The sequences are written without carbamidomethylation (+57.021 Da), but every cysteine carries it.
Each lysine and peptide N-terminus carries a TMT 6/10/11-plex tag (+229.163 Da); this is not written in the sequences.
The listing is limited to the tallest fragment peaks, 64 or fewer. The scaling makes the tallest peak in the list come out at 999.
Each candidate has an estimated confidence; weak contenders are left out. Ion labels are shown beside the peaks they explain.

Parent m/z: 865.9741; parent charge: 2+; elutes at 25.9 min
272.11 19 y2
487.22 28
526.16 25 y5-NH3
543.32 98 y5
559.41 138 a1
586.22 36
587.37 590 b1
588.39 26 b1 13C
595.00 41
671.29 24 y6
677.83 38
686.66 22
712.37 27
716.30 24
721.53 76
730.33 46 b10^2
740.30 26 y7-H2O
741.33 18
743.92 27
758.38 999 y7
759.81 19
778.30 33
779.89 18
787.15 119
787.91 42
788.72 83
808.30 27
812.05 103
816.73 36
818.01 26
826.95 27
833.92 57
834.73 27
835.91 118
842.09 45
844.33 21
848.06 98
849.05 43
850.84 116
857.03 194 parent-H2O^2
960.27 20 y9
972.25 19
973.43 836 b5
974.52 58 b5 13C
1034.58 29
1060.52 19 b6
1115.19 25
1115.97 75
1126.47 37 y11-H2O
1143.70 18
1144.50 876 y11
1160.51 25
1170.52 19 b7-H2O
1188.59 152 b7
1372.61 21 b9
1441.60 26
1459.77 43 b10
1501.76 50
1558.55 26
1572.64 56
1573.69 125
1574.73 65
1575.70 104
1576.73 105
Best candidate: KPSSDSQPSSPR - 99%
Formula: C67[13C]8H125N19[15N]2O25
Theoretical neutral mass: 1729.9365 Da
Error: -1.6 ppm
Share of listed intensity explained: 67%
Source protein: Rho GTPase-activating protein 39 (Arhgap39, P59281)
Residues: 290-301
Observed mass: 1729.934 Da
Stretches of unproven order: P2-S3, S4-D5, P8-S9, P11-R12

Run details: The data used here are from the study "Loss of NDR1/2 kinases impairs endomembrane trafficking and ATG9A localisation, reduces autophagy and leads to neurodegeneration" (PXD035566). Taxon: Mus musculus. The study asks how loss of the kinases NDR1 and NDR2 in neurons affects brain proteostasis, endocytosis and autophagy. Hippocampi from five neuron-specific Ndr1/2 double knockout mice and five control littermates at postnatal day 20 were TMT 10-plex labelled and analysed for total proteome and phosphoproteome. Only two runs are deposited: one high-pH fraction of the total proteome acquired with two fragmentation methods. Sample conditions: strain: C57BL/6J background; material: hippocampus; time: postnatal day 20; extract: total proteome (phospho-enrichment flow-through), high-pH reversed-phase fraction; tmt mix: 5 control and 5 Ndr1/2 double knockout hippocampi; fraction: high-pH fraction 4. Proteins were digested with trypsin. Instrument: Orbitrap Eclipse; fragmentation: CID. Fragments were measured at unit resolution, so match them within 0.5 m/z.